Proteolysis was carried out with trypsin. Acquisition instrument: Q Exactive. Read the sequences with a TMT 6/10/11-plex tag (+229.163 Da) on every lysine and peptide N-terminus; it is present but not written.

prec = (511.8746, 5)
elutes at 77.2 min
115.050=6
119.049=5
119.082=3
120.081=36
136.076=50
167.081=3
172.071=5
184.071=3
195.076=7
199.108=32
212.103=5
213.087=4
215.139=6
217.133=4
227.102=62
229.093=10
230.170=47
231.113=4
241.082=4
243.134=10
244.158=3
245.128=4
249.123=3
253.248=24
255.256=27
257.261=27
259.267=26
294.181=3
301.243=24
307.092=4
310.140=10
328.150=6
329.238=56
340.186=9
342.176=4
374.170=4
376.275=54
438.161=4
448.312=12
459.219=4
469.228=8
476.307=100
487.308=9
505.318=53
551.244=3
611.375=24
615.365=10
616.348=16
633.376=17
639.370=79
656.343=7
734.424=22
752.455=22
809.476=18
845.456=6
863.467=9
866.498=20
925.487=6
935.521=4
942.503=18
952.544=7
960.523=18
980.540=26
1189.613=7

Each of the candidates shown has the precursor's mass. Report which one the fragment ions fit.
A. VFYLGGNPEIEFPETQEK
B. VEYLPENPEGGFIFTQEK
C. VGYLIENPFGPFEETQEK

Answer: A
The b and y ion matches total 13 for A, 6 for B and 6 for C.

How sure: very strong, 99%
Fragment matches: int. GG 115.050 | immonium F 120.081 | immonium Y 136.076 | int. GN 172.071 | int. PE-CO 199.108 | int. NP 212.103 | int. EI-CO 215.139 | int. FP-CO 217.133 | int. PE 227.102 | int. GGN 229.093 | cleaved tag 230.170 | int. EI 243.134 | y(2)-H2O++ 244.158 | int. FP 245.128 | a(1) 301.243 | int. PET-H2O 310.140 | int. PET 328.150 | b(1) 329.238 | int. PEI 340.186 | int. LGGN 342.176 | int. EFP 374.170 | y(1) 376.275 | a(2) 448.312 | int. PEIE 469.228 | b(2) 476.307 | y(2)-H2O 487.308 | y(2) 505.318 | a(3) 611.375 | y(3)-H2O 615.365 | y(3)-NH3 616.348 | y(3) 633.376 | b(3) 639.370 | y(4) 734.424 | b(4) 752.455 | b(5) 809.476 | y(5)-H2O 845.456 | y(5) 863.467 | b(6) 866.498 | y(6)-H2O 942.503 | a(7) 952.544 | y(6) 960.523 | b(7) 980.540 | b(9)-NH3 1189.613